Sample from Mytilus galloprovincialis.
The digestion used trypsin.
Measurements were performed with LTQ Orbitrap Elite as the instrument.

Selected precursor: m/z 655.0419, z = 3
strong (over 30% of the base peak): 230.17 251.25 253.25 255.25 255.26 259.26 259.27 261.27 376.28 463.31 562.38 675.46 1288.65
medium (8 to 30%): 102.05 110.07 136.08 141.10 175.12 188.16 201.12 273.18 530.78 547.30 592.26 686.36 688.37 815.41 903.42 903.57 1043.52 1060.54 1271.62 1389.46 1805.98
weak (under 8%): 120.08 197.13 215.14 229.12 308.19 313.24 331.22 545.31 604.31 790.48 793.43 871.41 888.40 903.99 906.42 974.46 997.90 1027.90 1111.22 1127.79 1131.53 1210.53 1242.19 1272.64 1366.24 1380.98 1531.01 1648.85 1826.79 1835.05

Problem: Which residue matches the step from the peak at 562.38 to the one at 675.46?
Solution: The difference is 113.08, which corresponds to leucine or isoleucine (L/I), residue mass 113.08.

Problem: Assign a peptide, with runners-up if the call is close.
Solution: {"[TMT6plex]-TTDRELDIDIVSK[TMT6plex]": "very high, 99%"}

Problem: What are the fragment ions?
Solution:
mz,ion
102.05,E immonium
230.17,cleaved tag
273.18,y3-NH3(2+)
331.22,b1
376.28,y1
463.31,y2
530.78,b7(2+)
547.30,b3
562.38,y3
675.46,y4
686.36,b4-NH3
790.48,y5
815.41,b5-NH3
903.57,y6
1043.52,b7-NH3
1060.54,b7
1271.62,b9-NH3
1288.65,b9

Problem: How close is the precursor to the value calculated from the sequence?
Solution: Error in ppm: 0.0 (calculated m/z 655.0419).

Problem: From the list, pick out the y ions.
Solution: y1, y2, y3, y4, y5 and y6.

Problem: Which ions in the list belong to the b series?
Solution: b1, b3, b7 and b9.